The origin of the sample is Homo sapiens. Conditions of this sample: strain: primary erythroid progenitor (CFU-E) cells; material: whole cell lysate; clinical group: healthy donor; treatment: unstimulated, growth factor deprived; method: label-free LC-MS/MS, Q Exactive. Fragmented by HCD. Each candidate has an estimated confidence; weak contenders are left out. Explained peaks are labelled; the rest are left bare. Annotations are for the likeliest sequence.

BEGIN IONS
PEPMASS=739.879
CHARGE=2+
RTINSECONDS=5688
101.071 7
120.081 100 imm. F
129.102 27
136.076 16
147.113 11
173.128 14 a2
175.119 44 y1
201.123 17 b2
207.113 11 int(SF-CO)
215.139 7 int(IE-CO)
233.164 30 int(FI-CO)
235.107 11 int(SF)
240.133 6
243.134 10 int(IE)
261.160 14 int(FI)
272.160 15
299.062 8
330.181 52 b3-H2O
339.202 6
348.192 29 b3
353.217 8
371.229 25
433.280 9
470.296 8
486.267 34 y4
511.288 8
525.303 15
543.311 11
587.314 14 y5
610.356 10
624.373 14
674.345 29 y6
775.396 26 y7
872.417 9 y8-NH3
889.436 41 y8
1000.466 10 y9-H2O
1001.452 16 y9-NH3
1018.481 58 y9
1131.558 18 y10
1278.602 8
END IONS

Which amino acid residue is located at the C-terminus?
Arginine, R.

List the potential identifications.
ISFIENTSTPVDR
Certainty: confident

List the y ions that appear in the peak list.
y1, y4, y5, y6, y7, y8, y9 and y10.

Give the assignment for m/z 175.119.
That peak, m/z 175.119, is y1: the last residue (R), charge 1+.